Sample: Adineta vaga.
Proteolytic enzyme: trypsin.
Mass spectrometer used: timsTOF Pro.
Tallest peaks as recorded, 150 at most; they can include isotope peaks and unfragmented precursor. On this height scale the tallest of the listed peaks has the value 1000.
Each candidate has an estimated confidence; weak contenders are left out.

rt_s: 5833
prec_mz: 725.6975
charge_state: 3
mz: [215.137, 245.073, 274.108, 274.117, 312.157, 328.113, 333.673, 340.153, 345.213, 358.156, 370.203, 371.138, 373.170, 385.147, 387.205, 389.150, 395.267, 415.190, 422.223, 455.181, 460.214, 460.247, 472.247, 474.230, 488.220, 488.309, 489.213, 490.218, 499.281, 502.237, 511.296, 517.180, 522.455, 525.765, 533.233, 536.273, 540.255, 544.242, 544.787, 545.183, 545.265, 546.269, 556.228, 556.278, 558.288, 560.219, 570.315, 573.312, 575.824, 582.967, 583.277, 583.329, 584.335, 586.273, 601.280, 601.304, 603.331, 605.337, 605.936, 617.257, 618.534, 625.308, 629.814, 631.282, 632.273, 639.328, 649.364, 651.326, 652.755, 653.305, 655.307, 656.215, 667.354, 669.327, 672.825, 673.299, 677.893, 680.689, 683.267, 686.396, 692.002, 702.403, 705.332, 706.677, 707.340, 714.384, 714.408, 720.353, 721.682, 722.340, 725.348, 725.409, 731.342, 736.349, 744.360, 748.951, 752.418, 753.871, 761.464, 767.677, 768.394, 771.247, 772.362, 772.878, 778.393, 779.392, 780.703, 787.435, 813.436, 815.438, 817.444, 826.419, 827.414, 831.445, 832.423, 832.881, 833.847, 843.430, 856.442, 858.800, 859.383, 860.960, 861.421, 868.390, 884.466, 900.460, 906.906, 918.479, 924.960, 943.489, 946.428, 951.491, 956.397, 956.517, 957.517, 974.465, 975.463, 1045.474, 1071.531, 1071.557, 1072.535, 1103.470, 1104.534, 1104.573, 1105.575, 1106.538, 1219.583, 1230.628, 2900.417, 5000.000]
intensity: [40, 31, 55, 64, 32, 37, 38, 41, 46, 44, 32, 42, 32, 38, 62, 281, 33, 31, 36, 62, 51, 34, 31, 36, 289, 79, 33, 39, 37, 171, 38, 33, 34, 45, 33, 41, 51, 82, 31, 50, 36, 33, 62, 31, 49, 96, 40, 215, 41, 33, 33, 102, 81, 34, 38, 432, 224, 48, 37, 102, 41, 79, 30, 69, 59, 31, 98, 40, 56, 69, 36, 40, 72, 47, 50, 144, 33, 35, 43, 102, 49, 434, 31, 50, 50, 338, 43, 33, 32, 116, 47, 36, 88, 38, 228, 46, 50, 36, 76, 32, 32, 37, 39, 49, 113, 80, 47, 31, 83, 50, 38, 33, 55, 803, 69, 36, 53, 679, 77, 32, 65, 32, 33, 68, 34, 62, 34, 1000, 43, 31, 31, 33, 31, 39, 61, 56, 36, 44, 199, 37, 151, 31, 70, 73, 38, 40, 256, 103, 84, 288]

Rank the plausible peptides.
VIDC(+57.02)LIEIDWSEVDELVK - 99%

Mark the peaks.
int WS (274.117) | int C(+57.02)LI (387.205) | int IDC(+57.02) (389.150) | b4 (488.220) | y4 (488.309) | int IDC(+57.02)L (502.237) | int EIDW (544.242) | y10-18^2 (601.280) | b5 (601.304) | y5 (603.331) | y6 (702.403) | b6 (714.384) | y7-18 (813.436) | a7 (815.438) | y7 (831.445) | b7 (843.430) | y8-18 (900.460) | y8 (918.479) | b8 (956.517) | b9 (1071.531) | b9 isotope (1072.535) | y9 (1104.573) | y9 isotope (1105.575) | y10 (1219.583)

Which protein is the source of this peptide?
Uncharacterized protein (XAT740_LOCUS22256, A0A814UGN4, Adineta ricciae), residues 115 to 132.

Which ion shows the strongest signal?
m/z 918.479 is y8: the last 8 residues (SEVDELVK), charge 1+.